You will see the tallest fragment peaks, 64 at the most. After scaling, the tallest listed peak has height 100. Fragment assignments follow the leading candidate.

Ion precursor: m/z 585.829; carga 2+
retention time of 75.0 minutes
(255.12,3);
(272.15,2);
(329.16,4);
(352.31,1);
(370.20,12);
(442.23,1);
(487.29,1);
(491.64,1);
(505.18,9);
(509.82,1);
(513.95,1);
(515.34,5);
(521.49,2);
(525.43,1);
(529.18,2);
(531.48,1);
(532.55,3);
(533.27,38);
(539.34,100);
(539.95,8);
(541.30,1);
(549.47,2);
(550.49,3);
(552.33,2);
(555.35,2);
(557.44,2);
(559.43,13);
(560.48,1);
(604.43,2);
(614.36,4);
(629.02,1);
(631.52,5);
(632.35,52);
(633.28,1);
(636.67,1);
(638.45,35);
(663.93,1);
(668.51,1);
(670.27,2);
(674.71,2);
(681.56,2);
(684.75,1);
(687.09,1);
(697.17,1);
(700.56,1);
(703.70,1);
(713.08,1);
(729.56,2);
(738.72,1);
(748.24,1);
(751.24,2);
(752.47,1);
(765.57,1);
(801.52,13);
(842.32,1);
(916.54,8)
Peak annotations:
m/z 329.16: y3+
m/z 539.34: y5+
m/z 638.45: y6+
m/z 801.52: y7+
m/z 916.54: y8+
m/z 370.20: b3+
m/z 533.27: b4+
m/z 632.35: b5+
m/z 729.56: b6+
m/z 614.36: b5-H2O+
m/z 505.18: a4+
m/z 633.28: b5+ isotope
Sequence: [+27.9949]-LLDYVPIGPR, 0.90
Calculated mass: 1169.6445 Da; Bonds covered: 6 of 9; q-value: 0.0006; Order not fixed by the main ion series: L1-L2, G8-R10

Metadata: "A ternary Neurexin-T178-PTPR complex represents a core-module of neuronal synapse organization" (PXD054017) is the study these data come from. Species listed for the study: Mus musculus and Rattus norvegicus. Recorded for this sample: material: brain membrane fraction; treatment: affinity purification with anti-RTN4R; method: Orbitrap Elite, CID top10. Protease for the digest: trypsin. The fragment scans are low resolution (about ±0.5 m/z).